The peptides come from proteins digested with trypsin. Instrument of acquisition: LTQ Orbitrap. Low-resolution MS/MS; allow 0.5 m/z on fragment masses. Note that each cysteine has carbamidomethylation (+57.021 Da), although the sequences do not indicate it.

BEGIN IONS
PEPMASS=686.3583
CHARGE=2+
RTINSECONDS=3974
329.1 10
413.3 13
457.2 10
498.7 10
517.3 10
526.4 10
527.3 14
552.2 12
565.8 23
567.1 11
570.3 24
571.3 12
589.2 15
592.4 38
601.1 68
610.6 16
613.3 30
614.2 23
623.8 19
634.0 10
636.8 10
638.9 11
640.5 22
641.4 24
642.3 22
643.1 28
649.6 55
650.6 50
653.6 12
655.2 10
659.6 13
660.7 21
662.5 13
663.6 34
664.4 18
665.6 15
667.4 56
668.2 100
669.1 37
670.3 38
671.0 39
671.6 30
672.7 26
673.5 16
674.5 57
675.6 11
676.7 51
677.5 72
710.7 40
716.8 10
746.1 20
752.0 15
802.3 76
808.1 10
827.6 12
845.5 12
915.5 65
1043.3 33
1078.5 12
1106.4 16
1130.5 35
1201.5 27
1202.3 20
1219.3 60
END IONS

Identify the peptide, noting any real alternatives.
1. AVASQLDCNFLK(+6)	almost certain

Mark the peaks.
413.3,y3
527.3,y4
802.3,y6
915.5,y7
1043.3,y8
1130.5,y9
565.8,y9++
1201.5,y10
601.1,y10++
329.1,b4
457.2,b5
570.3,b6
845.5,b8
1106.4,b10
1219.3,b11
552.2,b6-H2O
677.5,parent-H2O++
571.3,b6 M+1
1202.3,y10 M+1

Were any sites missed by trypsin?
None.

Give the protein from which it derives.
26S proteasome regulatory subunit 10B (Psmc6, P62334), residues 186 to 197.